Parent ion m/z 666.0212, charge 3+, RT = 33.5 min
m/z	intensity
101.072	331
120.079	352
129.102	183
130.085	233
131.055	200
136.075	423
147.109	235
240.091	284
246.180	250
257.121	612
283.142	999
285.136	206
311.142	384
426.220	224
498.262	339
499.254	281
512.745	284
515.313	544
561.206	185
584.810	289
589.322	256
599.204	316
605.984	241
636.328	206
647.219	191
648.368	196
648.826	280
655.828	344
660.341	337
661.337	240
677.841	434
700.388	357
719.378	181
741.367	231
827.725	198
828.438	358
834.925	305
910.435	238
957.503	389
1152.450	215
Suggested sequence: YFLHQHTIQQGQPATVK
Conf.: 0.90
Modified residues: none | Calculated monoisotopic mass: 1995.0326 Da | Error: +4.6 ppm | Intensity explained: 42% | Precursor neutral mass: 1995.042 Da | Order not shown by the fragments: Y1-F2, L3-Q10, G11-Q12, P13-T15, V16-K17
Explained peaks:
101.072	331	Q immonium
120.079	352	F immonium
129.102	183	y1-H2O
130.085	233	y1-NH3
131.055	200	none
136.075	423	Y immonium
147.109	235	none
240.091	284	none
246.180	250	y2
257.121	612	none
283.142	999	a2
285.136	206	none
311.142	384	b2
426.220	224	none
498.262	339	none
499.254	281	none
512.745	284	none
515.313	544	y5
561.206	185	none
584.810	289	none
589.322	256	none
599.204	316	none
605.984	241	none
636.328	206	none
647.219	191	none
648.368	196	none
648.826	280	b10 2+
655.828	344	none
660.341	337	parent-NH3 3+
661.337	240	none
677.841	434	none
700.388	357	y7
719.378	181	none
741.367	231	b12 2+
827.725	198	none
828.438	358	none
834.925	305	none
910.435	238	b7-NH3
957.503	389	none
1152.450	215	none

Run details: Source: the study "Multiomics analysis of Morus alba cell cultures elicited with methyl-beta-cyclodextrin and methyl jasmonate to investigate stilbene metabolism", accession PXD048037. Organism of origin: Morus alba. Recorded for this sample: material: suspension culture cells; extract: total protein, phenol extraction, tryptic digest; time: 48 h. Protease: trypsin. These are CID spectra acquired on 6550 iFunnel Q-TOF LC/MS.